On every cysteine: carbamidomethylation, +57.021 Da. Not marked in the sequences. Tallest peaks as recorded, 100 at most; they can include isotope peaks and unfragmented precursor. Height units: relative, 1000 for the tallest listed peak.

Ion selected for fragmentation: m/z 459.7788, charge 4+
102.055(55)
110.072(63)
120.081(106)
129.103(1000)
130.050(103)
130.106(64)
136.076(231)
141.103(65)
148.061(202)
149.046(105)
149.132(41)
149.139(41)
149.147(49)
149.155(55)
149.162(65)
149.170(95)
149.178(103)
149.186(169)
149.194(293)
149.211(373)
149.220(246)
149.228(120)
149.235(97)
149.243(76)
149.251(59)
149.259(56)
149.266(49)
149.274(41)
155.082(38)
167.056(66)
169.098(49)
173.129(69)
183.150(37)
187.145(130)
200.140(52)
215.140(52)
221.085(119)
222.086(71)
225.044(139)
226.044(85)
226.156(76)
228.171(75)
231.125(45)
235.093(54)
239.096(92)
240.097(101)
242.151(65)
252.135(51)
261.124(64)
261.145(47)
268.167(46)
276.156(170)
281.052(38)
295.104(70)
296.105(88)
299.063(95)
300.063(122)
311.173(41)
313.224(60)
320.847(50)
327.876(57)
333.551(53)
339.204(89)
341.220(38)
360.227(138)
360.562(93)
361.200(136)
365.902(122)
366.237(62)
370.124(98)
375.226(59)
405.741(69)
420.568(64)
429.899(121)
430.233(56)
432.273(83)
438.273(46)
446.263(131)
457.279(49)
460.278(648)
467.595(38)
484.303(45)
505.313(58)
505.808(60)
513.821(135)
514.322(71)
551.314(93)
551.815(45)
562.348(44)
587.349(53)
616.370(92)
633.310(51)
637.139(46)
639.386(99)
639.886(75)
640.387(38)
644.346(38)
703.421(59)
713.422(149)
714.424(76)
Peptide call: KAEKLKQSLPPGLAVKE
ID confidence: firm
Modified residues: none
Elemental formula: C83H146N22O24
Precursor error: -1.1 ppm
Intensity explained: 18%
Bond coverage: 10 of 16
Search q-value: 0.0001
Protein: Large ribosomal subunit protein eL38 (RPL38, P63173)
Location: 52-68
Protein's organism: Homo sapiens
Neutral mass: 1835.086 Da
Explained peaks:
148.061	y1
276.156	y2
713.422	y7
513.821	b9²⁺
446.263	y4
130.050	y1-H2O
639.386	b12²⁺
616.370	y6
714.424	y7 M+1
639.886	b12²⁺ M+1
514.322	b9²⁺ M+1
405.741	y8²⁺
375.226	y3
505.313	b9-NH3²⁺
102.055	imm. E
200.140	b2
457.279	b4
562.348	b10²⁺
311.173	b3-H2O
341.220	b6-NH3²⁺
640.387	b12²⁺ M+2

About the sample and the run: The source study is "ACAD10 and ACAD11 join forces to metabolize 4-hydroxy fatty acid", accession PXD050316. Biological source: Homo sapiens. The study examines how ACAD10 and ACAD11 metabolize 4-hydroxy fatty acids and how ACAD10 is internally cleaved during maturation. This dataset contains proteomic analysis of HA-tagged ACAD10 pulled down from HepG2 cells, used to map the internal cleavage site of ACAD10 by searching with trypsin or GluC (semi-specific) digestion settings. Sample conditions: material: cell lysate affinity pull-down; extract: anti-HA pull-down. Protein cleavage by Glu-C. Precursors were fragmented using HCD; instrument: Orbitrap Fusion Lumos.